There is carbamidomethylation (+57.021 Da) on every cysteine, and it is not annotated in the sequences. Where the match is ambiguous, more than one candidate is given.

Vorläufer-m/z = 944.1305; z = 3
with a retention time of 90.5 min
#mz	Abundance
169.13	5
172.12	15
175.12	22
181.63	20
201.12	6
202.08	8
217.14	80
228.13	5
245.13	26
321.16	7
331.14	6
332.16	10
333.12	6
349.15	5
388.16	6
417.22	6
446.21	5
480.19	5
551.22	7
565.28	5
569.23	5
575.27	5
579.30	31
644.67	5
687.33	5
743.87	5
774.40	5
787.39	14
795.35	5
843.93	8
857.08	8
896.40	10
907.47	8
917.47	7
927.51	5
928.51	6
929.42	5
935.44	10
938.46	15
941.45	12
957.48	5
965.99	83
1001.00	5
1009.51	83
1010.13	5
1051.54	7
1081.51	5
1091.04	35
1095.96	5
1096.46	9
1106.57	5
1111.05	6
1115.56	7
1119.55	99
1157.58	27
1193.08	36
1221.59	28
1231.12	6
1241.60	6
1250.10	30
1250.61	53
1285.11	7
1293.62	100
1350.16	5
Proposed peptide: MLSGGFGYSPFLSITDGNMPATRPASR [99%]
Mods: none
Theoretical neutral mass: 2829.3578 Da
Precursor mass error: +4.2 ppm
Bonds covered: 17 of 26
Neutral mass: 2829.370 Da
Residues the ladder does not order: T15-D16, G17-A25
Annotation:
  175.12 y1
  201.12 internal LS
  202.08 internal SGG
  217.14 a2
  245.13 b2
  332.16 b3
  349.15 internal SGGF
  446.21 b5
  575.27 b6-H2O
  579.30 y11^2
  687.33 y13^2
  743.87 y14^2
  787.39 y15^2
  795.35 b8-H2O
  843.93 y16^2
  917.47 y17^2
  938.46 prec-NH3^3
  957.48 y18-NH3^2
  965.99 y18^2
  1001.00 y19-NH3^2
  1009.51 y19^2
  1091.04 y20^2
  1119.55 y21^2
  1157.58 y11
  1193.08 y22^2
  1221.59 y23^2
  1241.60 y24-NH3^2
  1250.10 y24^2
  1250.61 y24^2+i
  1285.11 b25^2
  1293.62 y25^2
  1350.16 y26^2

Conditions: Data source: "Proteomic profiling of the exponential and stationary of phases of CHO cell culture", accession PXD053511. Material from Cricetulus griseus was analysed. Sample conditions: strain: CHO-K1GS (non-antibody producing); material: cell pellet; medium: CD FortiCHO with 4 mM L-glutamine; treatment: cycloheximide before harvest; dose: 100 µg/ml for 5 min; time: 96 h (exponential phase). The digest was prepared with trypsin. Fragment spectra were generated by HCD and measured on Orbitrap Eclipse.